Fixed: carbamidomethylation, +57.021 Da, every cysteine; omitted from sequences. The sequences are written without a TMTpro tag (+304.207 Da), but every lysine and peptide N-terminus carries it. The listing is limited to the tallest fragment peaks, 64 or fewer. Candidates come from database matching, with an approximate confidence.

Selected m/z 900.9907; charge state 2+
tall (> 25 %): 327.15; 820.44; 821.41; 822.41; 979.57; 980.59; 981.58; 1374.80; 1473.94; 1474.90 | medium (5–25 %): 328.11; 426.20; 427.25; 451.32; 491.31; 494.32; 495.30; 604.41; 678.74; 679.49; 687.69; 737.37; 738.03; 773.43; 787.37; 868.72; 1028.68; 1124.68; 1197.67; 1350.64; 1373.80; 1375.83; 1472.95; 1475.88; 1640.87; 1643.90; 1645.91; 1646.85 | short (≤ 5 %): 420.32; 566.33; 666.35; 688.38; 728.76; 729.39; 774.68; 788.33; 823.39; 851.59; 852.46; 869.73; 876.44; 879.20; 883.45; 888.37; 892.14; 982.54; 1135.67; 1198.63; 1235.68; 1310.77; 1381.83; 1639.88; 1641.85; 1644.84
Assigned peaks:
  420.32 b1
  451.32 y1
  566.33 y2
  666.35 b3
  729.39 y3
  876.44 y4
  892.14 p-18^2
  1135.67 y7
  1235.68 b8
  1350.64 b9
  1381.83 y9
What it could be:
1) DFVTSAFYDK, highly likely
Modifications: only the fixed ones
Error: +4.3 ppm
Intensity explained: 5%
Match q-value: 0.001
Protein's organism: Homo sapiens
Neutral mass: 1799.967 Da
Residues the ladder does not order: F2-V3, T4-A6

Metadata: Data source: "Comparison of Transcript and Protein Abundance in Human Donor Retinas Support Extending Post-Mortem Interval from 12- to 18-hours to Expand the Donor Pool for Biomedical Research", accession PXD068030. Organism of origin: Homo sapiens. The study tested whether extending the post-mortem interval from 12 to 18 hours changes transcript and protein abundance in human donor retinas. Paired eyes from 7 donors were used: the right eye retina was preserved at 12 hours and the left eye at 18 hours. Proteins were measured by TMTpro 16-plex quantitative proteomics, with all samples in one multiplex split into high-pH fractions. Sample conditions: material: retina (macular punch inferior to fovea); mixed in multiplex: post-mortem interval 12 h and 18 h, 7 donors; fraction: high pH fraction 30% acetonitrile. The protein sample was treated with trypsin for digestion. The spectra come from Orbitrap Eclipse, and fragmentation was by CID. Fragment tolerance: 0.5 m/z.